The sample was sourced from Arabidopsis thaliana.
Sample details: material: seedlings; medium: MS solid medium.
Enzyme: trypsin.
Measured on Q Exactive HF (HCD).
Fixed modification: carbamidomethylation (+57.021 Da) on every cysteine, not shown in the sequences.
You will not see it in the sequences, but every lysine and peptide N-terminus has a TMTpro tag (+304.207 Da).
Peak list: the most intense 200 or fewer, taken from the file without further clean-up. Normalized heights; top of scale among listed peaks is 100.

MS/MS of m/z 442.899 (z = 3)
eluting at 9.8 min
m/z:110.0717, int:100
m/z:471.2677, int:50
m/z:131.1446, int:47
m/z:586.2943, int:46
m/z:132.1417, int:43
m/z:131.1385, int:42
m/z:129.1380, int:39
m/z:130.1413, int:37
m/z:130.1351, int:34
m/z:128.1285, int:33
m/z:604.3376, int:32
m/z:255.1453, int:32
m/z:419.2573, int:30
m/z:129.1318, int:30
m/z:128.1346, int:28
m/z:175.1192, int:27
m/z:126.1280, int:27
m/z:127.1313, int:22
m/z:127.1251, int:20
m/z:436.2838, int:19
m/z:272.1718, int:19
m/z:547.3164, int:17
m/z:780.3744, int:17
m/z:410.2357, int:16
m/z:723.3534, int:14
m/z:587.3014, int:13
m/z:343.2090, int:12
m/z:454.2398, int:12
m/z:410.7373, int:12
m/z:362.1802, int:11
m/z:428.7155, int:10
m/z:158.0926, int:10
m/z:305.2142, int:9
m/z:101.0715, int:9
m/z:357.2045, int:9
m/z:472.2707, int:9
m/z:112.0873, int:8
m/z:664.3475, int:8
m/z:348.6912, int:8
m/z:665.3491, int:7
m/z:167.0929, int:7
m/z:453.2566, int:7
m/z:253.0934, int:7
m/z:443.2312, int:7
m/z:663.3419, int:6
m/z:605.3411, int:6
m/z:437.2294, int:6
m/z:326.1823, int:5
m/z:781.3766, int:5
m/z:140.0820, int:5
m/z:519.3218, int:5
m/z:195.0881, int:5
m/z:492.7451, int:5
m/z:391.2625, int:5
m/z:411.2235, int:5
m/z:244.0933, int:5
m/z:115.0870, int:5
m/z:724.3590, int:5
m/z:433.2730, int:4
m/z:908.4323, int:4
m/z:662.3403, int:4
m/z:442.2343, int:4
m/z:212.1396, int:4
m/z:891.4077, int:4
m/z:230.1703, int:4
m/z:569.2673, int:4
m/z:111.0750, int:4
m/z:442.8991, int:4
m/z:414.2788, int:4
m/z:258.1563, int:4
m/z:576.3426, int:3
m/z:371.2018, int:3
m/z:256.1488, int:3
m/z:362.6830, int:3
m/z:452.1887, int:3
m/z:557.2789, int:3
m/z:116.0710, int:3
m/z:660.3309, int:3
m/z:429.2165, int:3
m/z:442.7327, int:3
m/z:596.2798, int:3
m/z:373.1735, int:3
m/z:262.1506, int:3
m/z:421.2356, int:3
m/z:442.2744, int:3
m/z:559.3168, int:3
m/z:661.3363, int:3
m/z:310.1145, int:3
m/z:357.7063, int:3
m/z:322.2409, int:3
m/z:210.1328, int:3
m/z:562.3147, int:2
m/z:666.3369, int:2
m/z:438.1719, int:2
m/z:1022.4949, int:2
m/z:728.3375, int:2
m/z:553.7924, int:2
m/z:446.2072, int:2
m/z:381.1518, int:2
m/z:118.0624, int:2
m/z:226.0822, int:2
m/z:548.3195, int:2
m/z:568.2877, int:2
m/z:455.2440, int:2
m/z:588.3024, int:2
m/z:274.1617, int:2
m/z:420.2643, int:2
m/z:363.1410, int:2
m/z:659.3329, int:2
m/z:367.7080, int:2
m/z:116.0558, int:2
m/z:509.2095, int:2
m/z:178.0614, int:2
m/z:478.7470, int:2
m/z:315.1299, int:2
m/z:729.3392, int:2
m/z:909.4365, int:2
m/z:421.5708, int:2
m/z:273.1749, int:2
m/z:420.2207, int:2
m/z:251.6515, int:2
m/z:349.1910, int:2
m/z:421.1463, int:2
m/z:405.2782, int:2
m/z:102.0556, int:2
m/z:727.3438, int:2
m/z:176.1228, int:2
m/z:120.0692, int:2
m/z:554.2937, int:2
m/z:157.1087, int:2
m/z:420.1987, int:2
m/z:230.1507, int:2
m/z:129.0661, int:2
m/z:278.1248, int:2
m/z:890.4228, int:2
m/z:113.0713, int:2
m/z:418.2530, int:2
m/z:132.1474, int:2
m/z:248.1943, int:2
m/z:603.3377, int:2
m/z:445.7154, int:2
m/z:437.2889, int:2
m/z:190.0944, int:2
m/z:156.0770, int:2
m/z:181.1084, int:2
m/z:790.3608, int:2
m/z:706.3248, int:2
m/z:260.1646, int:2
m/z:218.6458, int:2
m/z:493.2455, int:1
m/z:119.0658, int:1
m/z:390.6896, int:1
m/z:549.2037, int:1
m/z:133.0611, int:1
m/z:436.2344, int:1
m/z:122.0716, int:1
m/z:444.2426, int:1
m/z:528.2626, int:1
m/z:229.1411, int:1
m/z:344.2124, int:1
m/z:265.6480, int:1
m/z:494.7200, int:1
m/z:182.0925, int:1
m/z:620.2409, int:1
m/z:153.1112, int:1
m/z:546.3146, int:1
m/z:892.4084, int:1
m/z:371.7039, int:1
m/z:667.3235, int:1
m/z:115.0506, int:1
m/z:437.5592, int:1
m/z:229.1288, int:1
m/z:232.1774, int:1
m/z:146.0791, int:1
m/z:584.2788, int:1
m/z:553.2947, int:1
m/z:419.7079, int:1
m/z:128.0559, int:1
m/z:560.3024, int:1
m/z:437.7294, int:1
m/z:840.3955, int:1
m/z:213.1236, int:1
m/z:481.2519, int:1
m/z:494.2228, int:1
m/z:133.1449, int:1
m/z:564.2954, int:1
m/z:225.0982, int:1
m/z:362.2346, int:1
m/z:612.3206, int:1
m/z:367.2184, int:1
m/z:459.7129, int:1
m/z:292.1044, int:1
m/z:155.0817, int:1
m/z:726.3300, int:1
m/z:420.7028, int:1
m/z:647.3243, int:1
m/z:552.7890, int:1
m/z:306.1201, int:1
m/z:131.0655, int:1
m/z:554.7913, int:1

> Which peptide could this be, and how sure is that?
1. NQGHDQAPR	very strong, 99%

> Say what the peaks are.
101.07	Q immonium
110.07	H immonium
111.08	H immonium iso1
112.09	R-NH3 immonium
126.13	tag reporter
127.13	tag reporter
127.13	tag reporter
128.13	tag reporter
128.13	tag reporter
129.13	tag reporter
129.14	tag reporter
130.14	tag reporter
130.14	tag reporter
131.14	tag reporter
131.14	tag reporter
132.14	tag reporter
132.15	tag reporter
133.14	tag reporter
157.11	y1-H2O
158.09	y1-NH3
167.09	int. GH-CO
175.12	y1
176.12	y1 iso1
195.09	int. GH
225.10	int. HD-CO
244.09	int. DQ
253.09	int. HD
255.15	y2-NH3
256.15	y2-NH3 iso1
272.17	y2
273.17	y2 iso1
305.21	tag ion
310.11	int. GHD
315.13	int. DQA
326.18	y3-NH3
343.21	y3
344.21	y3 iso1
362.18	y6²⁺
362.68	y6²⁺ iso1
371.20	b4²⁺
371.70	b4²⁺ iso1
381.15	int. HDQ
390.69	y7²⁺
391.26	a1
419.26	b1
419.71	b5-H2O²⁺
420.20	b5-NH3²⁺
420.70	b5-NH3²⁺ iso1
428.72	b5²⁺
429.22	b5²⁺ iso1
438.17	int. QGHD
442.90	prec³⁺
445.72	y8-H2O²⁺
446.21	y8-NH3²⁺
452.19	int. HDQA
453.26	y4-H2O
454.24	y4-NH3
455.24	y4-NH3 iso1
471.27	y4
472.27	y4 iso1
492.75	b6²⁺
493.25	b6²⁺ iso1
519.32	a2
528.26	b7²⁺
547.32	b2
548.32	b2 iso1
568.29	y5-H2O
569.27	y5-NH3
576.34	a3
586.29	y5
587.30	y5 iso1
588.30	y5 iso2
604.34	b3
605.34	b3 iso1
706.32	y6-NH3
723.35	y6
724.36	y6 iso1
780.37	y7
781.38	y7 iso1
890.42	y8-H2O
891.41	y8-NH3
892.41	y8-NH3 iso1
908.43	y8
909.44	y8 iso1

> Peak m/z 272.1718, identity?
m/z 272.1718 is identified as y2, representing the last 2 residues (PR), charge 1+.

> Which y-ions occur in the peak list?
y1, y2, y3, y4, y5, y6, y7 and y8.

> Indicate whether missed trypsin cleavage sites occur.
Zero missed sites.

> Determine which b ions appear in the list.
b1, b2, b3, b4, b5, b6 and b7.